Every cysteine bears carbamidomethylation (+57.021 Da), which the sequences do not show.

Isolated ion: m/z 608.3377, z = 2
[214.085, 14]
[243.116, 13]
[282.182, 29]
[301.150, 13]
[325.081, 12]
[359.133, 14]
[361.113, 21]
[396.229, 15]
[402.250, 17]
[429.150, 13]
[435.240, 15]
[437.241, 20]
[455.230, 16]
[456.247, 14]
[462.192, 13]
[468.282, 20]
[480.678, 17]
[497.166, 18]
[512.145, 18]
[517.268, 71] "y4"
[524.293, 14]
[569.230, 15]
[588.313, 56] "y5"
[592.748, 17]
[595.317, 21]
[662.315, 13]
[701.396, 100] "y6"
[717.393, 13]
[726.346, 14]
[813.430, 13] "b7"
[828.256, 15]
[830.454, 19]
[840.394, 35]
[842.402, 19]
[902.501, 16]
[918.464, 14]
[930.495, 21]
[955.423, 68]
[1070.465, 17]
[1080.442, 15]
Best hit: EKEKLANVER (confidence 90%)
Chemical formula: C51H90N16O18 | Calculated monoisotopic mass: 1214.6619 Da | Backbone bonds with an ion: 4 of 9 | From protein: Protein involved in gliding motility SprE (SAMN05444388_101895, A0A1M5HKA0) | Organism: Flavobacterium johnsoniae | Precursor neutral mass: 1214.661 Da

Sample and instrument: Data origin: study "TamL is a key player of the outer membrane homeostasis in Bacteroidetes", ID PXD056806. The origin of the sample is Flavobacterium johnsoniae. Proteins were digested with trypsin. Data were collected on timsTOF Pro.